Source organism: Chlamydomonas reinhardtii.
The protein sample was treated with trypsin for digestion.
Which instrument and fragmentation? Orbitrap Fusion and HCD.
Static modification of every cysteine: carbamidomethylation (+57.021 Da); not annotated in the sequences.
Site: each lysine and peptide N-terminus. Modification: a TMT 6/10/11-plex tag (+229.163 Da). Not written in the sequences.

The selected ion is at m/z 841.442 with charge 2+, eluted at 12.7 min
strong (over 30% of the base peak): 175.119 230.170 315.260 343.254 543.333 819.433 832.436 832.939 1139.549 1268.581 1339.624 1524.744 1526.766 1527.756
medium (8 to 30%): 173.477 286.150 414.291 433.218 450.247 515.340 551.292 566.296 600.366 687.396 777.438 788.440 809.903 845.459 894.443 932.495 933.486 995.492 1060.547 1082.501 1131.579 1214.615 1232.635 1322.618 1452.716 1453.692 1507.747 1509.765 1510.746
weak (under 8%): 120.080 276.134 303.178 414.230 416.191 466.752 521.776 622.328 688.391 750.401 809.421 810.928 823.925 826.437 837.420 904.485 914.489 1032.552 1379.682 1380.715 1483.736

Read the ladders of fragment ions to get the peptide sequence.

Neutral precursor mass: 1680.869 Da, from m/z 841.442 at charge 2+.

y fragments, read from the C-terminus, starting with one water and one proton (19.018):
y1 175.119: +156.101 = R
y2 303.178: +128.059 = Q
y3 450.247: +147.069 = F
y4 551.292: +101.045 = T
y5 622.328: +71.036 = A
y6 750.401: +128.073 = Q
y7 837.420: +87.019 = S
y8 894.443: +57.023 = G
y9 995.492: +101.049 = T
y11 1139.549: +144.057 = a gap that could be G + S
y12 1268.581: +129.032 = E
y13 1339.624: +71.043 = A
Between the last y ion and the whole peptide (MH+): 342.25 = L/I with the terminal +229.16

The b series goes from the N-terminus, and its starting value is a proton (1.007):
b1 343.254: +342.247 = L/I with the terminal +229.16
b2 414.291: +71.037 = A
b3 543.333: +129.042 = E
b4 600.366: +57.033 = G
b5 687.396: +87.030 = S
b6 788.440: +101.044 = T
b7 845.459: +57.019 = G
b8 932.495: +87.036 = S
b9 1060.547: +128.052 = Q
b10 1131.579: +71.032 = A
b11 1232.635: +101.056 = T
b13 1507.747: +275.112 = a gap that could be F + Q, or M(+15.99) + Q
Between the last b ion and the whole peptide (MH+ - H2O): 156.12 = R

IAEGSTGSQATFQR matches; calculated mass 1680.863 Da. The mass differences alone cannot distinguish L from I.

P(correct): 99%
Interpreted peaks:
1339.62,y13+
230.17,whole tag
1139.55,y11+
832.94,parent-NH3++
343.25,b1+
832.44,parent-H2O++
315.26,a1+
543.33,b3+
1268.58,y12+
175.12,y1+
414.29,b2+
1131.58,b10+
1060.55,b9+
1232.64,b11+
932.50,b8+
894.44,y8+
286.15,y2-NH3+
845.46,b7+
687.40,b5+
600.37,b4+
788.44,b6+
995.49,y9+
1507.75,b13+
515.34,a3+
551.29,y4+
450.25,y3+
1322.62,y13-NH3+
1214.62,b11-H2O+
433.22,y3-NH3+
120.08,imm(F)
837.42,y7+
276.13,internal-FQ
1379.68,b12+
1032.55,a9+
914.49,b8-H2O+
303.18,y2+
750.40,y6+
622.33,y5+